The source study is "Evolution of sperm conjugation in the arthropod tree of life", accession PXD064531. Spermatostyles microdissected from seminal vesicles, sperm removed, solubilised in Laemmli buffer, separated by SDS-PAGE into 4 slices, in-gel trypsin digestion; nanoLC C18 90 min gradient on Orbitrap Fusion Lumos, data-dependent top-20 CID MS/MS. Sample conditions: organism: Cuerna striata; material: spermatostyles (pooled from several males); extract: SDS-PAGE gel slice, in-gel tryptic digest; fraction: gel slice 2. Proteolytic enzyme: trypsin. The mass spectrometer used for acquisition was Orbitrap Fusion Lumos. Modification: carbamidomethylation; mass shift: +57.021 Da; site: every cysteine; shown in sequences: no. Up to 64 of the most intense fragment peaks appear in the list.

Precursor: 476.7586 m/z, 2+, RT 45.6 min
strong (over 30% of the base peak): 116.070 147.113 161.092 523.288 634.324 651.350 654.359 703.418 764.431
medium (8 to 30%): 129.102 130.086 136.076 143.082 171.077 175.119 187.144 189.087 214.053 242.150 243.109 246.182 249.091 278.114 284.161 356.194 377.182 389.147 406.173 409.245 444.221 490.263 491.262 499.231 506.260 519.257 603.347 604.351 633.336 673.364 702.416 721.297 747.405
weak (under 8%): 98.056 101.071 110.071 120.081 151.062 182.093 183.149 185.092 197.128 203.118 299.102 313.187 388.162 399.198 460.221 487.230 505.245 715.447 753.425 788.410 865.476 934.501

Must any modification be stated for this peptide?
None.

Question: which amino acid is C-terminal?
The residue is lysine (K).

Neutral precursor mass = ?
(m/z − 1.00728) × 2 = 951.503 Da.

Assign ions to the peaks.
147.113 -> y1; 246.182 -> y2; 409.245 -> y3; 523.288 -> y4; 651.350 -> y5; 764.431 -> y6; 865.476 -> y7; 189.087 -> b2; 129.102 -> y1-H2O; 130.086 -> y1-NH3; 506.260 -> y4-NH3; 634.324 -> y5-NH3; 747.405 -> y6-NH3; 171.077 -> b2-H2O; 284.161 -> b3-H2O; 161.092 -> a2; 242.150 -> internal LQ; 243.109 -> internal QN; 278.114 -> internal NY; 356.194 -> internal LQN; 377.182 -> internal NYV; 406.173 -> internal QNY; 505.245 -> internal QNYV; 519.257 -> internal LQNY; 101.071 -> Q immonium; 136.076 -> Y immonium

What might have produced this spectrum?
#1 STLQNYVK (confident, 99%)

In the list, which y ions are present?
y1, y2, y3, y4, y5, y6 and y7.